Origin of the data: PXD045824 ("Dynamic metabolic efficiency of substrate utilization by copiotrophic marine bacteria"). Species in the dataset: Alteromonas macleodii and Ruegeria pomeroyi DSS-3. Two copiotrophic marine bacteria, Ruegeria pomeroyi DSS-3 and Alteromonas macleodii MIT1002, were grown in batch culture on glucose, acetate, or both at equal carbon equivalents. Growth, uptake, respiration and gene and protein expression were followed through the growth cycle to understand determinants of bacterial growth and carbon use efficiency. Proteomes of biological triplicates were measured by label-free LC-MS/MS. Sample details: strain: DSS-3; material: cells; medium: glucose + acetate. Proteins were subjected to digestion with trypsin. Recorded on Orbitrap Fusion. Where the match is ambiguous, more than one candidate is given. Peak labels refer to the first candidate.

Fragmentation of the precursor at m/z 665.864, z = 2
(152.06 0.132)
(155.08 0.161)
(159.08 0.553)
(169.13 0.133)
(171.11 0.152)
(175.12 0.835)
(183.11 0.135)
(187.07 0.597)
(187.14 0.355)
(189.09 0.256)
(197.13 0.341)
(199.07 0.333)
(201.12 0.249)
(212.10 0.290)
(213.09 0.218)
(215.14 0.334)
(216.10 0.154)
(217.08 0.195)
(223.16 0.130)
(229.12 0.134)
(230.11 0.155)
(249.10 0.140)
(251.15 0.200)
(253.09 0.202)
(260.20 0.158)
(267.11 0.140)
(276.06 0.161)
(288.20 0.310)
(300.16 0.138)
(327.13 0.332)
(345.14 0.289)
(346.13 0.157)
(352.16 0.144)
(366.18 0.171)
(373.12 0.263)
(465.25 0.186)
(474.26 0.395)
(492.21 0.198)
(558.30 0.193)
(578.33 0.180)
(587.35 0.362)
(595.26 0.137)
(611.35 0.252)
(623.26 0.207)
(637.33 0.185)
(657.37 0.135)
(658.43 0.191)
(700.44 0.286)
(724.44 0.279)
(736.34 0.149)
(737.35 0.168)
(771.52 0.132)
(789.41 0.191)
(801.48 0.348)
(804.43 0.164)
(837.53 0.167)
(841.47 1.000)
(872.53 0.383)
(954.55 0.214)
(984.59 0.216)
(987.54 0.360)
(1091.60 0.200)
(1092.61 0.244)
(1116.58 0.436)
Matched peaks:
175.12,y1+
288.20,y2+
474.26,y4+
587.35,y5+
700.44,y6+
801.48,y7+
987.54,y9+
1116.58,y10+
215.14,b2+
197.13,b2-H2O+
187.14,a2+
300.16,internal-LGE
346.13,internal-TED
What it could be:
1) LTEDATLLGELR - 99%
PTMs: none
Molecular formula: C57H99N15O21
Calculated mass: 1329.7140 Da
Intensity explained: 29%
Cleavages seen: 8 of 11
Protein match: Small ribosomal subunit protein bS1 (SPOA0306, Q5LKS3)
Species: Ruegeria pomeroyi
Order taken from the database: L1-T2, D4-A5, G9-E10